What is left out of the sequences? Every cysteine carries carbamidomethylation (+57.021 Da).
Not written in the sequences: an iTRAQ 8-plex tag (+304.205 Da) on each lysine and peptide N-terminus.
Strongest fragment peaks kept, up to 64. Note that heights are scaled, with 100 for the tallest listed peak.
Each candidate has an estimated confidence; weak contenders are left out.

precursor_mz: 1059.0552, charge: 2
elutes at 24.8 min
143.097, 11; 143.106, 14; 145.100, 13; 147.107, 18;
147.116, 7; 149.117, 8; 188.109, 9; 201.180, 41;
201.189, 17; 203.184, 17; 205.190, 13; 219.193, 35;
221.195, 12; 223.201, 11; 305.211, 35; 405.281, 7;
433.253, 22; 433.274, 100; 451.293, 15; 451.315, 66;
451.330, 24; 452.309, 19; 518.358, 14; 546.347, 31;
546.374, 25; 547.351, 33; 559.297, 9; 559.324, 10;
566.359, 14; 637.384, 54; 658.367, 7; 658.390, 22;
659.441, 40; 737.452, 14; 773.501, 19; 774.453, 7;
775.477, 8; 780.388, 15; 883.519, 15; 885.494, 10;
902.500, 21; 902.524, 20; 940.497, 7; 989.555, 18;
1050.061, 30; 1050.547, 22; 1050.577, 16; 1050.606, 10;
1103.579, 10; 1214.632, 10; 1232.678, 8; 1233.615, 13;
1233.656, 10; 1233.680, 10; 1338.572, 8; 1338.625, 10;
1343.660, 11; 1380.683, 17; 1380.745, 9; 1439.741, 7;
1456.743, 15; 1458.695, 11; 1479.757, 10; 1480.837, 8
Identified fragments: 451.315 y1+, 637.384 y3+, 883.519 y5+, 1214.632 y8+, 1343.660 y9+, 433.274 b1+, 546.347 b2+, 659.441 b3+, 902.524 b5+, 989.555 b6+, 1233.615 b8+, 1380.683 b9+, 1479.757 b10+, 885.494 b5-NH3+, 405.281 a1+, 518.358 a2+, 1050.061 precursor-NH3++, 305.211 whole tag, 547.351 b2+ isotope
Peptide call: QLLNESN[Deamidated]EFVADK as its M+1 isotope
Match confidence: highly likely
Modifications: deamidation on N7
Elemental formula: C79[13C]14H150N22[15N]2O31
Calculated monoisotopic mass: 2115.1309 Da
Matched intensity: 45%
Bonds covered: 10 of 12
Neutral mass: 2116.096 Da (M+1 peak)

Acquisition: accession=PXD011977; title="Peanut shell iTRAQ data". The sample was obtained from Arachis hypogaea. The sample: run type: fraction series; material: shell; extract: high-pH reversed-phase peptide fraction; itraq channels: mixed treatment conditions. Proteolysis: trypsin. Instrument: TripleTOF 5600.